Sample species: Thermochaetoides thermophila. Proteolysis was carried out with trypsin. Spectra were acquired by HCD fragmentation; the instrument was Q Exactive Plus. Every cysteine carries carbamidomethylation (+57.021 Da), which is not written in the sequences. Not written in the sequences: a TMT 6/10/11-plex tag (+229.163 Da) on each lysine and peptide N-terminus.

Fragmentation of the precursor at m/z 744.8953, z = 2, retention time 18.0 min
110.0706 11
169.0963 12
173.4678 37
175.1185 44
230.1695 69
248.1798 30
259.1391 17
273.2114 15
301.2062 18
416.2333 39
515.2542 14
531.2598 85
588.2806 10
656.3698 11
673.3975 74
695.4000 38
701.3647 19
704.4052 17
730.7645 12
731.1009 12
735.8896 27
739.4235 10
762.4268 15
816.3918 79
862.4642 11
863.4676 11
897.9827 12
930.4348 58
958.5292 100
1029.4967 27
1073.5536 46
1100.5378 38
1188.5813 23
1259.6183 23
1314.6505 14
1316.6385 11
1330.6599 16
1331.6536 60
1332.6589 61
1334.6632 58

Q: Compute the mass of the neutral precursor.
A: 1487.776 Da [(m/z − 1.00728) × 2].

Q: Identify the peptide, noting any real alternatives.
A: ADN(deam)GLDNVAITR (very strong, 99%)

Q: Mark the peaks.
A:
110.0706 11 unknown
169.0963 12 unknown
173.4678 37 unknown
175.1185 44 y(1)
230.1695 69 intact tag
248.1798 30 unknown
259.1391 17 y(2)-NH3
273.2114 15 a(1)
301.2062 18 b(1)
416.2333 39 b(2)
515.2542 14 unknown
531.2598 85 b(3)
588.2806 10 b(4)
656.3698 11 y(6)-NH3
673.3975 74 y(6)
695.4000 38 unknown
701.3647 19 b(5)
704.4052 17 unknown
730.7645 12 unknown
731.1009 12 unknown
735.8896 27 precursor-H2O++
739.4235 10 unknown
762.4268 15 unknown
816.3918 79 b(6)
862.4642 11 unknown
863.4676 11 unknown
897.9827 12 unknown
930.4348 58 b(7)
958.5292 100 y(9)
1029.4967 27 b(8)
1073.5536 46 y(10)
1100.5378 38 b(9)
1188.5813 23 y(11)
1259.6183 23 unknown
1314.6505 14 unknown
1316.6385 11 unknown
1330.6599 16 unknown
1331.6536 60 unknown
1332.6589 61 unknown
1334.6632 58 unknown

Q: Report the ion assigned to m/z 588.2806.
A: The signal at m/z 588.2806 is annotated b(4): the first 4 residues (ADNG), charge 1+.